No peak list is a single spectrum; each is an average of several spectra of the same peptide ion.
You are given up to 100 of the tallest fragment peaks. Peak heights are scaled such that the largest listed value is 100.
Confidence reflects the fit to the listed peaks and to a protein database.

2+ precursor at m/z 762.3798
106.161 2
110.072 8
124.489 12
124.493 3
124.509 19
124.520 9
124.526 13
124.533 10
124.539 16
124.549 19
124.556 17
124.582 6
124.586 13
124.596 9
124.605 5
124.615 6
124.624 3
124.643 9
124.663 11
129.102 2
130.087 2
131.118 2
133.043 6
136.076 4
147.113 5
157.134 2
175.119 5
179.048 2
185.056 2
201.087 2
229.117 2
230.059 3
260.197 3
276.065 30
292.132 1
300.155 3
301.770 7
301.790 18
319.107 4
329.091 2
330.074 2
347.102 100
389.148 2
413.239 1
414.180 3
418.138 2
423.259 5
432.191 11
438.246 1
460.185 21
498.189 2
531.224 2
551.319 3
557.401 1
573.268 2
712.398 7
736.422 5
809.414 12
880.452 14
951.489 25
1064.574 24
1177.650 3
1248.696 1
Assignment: C[Carbamidomethyl]DAIIAAGSNGAYLK
Confidence: high
PTMs: carbamidomethylation on C1; Calculated mass: 1522.7450 Da; Explained intensity: 52%; Backbone bonds with an ion: 10 of 14; Protein: Propionate catabolism operon regulatory protein (prpR, P77743); Residues: 62-76; Residues whose order the peaks leave open: C1-D2, G8-N10, G11-A12
Annotated peaks: 147.11 = y1, 260.20 = y2, 423.26 = y3, 551.32 = y5, 809.41 = y8, 880.45 = y9, 951.49 = y10, 1064.57 = y11, 1177.65 = y12, 1248.70 = y13, 276.07 = b2, 347.10 = b3, 460.19 = b4, 573.27 = b5, 129.10 = y1-H2O, 130.09 = y1-NH3, 329.09 = b3-H2O, 133.04 = a1, 319.11 = a3, 432.19 = a4, 292.13 = internal GAY, 300.16 = internal DAI, 413.24 = internal DAII, 136.08 = immonium Y

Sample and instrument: Organism(s): Escherichia coli. Fragmentation method: HCD.